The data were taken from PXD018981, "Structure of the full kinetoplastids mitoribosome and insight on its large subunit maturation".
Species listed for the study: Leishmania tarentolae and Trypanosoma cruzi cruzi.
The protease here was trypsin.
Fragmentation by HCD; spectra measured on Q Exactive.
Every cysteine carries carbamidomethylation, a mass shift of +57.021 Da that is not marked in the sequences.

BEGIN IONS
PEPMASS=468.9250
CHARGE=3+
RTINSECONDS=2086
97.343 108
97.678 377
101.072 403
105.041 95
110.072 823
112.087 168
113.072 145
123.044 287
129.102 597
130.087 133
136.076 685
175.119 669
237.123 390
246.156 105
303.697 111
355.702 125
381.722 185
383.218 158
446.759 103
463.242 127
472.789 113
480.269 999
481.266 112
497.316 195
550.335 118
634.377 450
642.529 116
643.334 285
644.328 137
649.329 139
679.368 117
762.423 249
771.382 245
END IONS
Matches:
- LRNLHQYPHAR (99%)
Modifications: none
Intensity explained: 63%
Bonds covered: 7 of 10
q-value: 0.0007
Protein's organism: Leishmania tarentolae
Precursor neutral mass: 1403.753 Da
Peptide ends: one end was not made by the enzyme
Order not fixed by the main ion series: L1-L4
Ion assignments:
101.072,imm Q
110.072,imm H
112.087,imm R-NH3
136.076,imm Y
175.119,y1
246.156,y2
381.722,b6²⁺
383.218,y3
463.242,prec-NH3³⁺
480.269,y4
497.316,b4
634.377,b5
643.334,y5
762.423,b6
771.382,y6